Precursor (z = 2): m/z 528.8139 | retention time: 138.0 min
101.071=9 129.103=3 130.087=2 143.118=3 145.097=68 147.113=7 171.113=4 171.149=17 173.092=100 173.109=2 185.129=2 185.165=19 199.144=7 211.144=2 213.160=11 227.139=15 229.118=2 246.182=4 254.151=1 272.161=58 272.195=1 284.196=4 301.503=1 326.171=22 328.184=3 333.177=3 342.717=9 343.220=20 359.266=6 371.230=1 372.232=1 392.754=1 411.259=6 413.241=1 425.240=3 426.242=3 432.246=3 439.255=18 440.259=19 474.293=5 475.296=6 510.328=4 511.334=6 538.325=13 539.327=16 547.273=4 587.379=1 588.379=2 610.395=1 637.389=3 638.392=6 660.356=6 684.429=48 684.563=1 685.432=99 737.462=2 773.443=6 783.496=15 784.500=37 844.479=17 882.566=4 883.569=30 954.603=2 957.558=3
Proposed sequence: VIALEGDIVK
Match probability: 0.65
Could also be: VLALLDVADK [0.25]
Peak labels (top candidate): 129.103 (y1-H2O), 130.087 (y1-NH3), 147.113 (y1), 185.165 (a2), 213.160 (b2), 246.182 (y2), 284.196 (b3), 359.266 (y3), 474.293 (y4), 660.356 (y6), 773.443 (y7), 844.479 (y8), 957.558 (y9)

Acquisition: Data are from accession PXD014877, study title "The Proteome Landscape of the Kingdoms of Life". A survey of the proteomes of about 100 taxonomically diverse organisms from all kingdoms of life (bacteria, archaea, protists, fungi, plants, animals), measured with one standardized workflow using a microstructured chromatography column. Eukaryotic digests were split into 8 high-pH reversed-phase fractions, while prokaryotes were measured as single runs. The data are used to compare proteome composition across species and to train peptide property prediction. Experimental condition: organism: Gallus gallus; fraction: high-pH fraction 7. The proteins had been digested by trypsin. Recorded with HCD fragmentation (instrument: Q Exactive).